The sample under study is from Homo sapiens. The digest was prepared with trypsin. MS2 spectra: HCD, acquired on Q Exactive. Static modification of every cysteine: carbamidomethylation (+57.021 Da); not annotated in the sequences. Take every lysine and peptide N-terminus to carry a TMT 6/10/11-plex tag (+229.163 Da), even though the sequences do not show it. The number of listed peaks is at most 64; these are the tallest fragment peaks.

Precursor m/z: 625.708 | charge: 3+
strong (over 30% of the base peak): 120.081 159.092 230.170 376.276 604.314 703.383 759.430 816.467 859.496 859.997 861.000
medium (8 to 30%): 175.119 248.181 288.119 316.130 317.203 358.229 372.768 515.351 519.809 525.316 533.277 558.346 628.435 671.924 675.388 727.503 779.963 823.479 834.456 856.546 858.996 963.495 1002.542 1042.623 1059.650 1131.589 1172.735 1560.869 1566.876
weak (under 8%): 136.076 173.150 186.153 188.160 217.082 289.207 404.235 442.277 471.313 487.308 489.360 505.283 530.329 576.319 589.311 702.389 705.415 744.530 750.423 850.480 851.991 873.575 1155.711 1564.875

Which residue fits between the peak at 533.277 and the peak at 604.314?
A gap of 71.037 fits alanine (A), residue mass 71.037.

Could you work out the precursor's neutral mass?
The m/z less the proton mass (1.00728), all multiplied by 3, is 1874.102 Da.

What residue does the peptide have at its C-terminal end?
K, lysine.

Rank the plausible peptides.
{"SSEAVIWEVLRK": 0.99}

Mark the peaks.
| m/z | ion |
|---|---|
| 159.092 | imm(W) |
| 217.082 | SE internal |
| 230.170 | whole tag |
| 288.119 | SEA internal |
| 289.207 | a1 |
| 316.130 | WE internal |
| 317.203 | b1 |
| 372.768 | y4++ |
| 376.276 | y1 |
| 404.235 | b2 |
| 505.283 | a3 |
| 515.351 | y2-NH3 |
| 530.329 | y6++ |
| 533.277 | b3 |
| 576.319 | a4 |
| 604.314 | b4 |
| 628.435 | y3-NH3 |
| 671.924 | y9++ |
| 675.388 | a5 |
| 703.383 | b5 |
| 727.503 | y4-NH3 |
| 744.530 | y4 |
| 750.423 | b11++ |
| 779.963 | y11++ |
| 816.467 | b6 |
| 856.546 | y5-NH3 |
| 873.575 | y5 |
| 1002.542 | b7 |
| 1042.623 | y6-NH3 |
| 1059.650 | y6 |
| 1131.589 | b8 |
| 1155.711 | y7-NH3 |
| 1172.735 | y7 |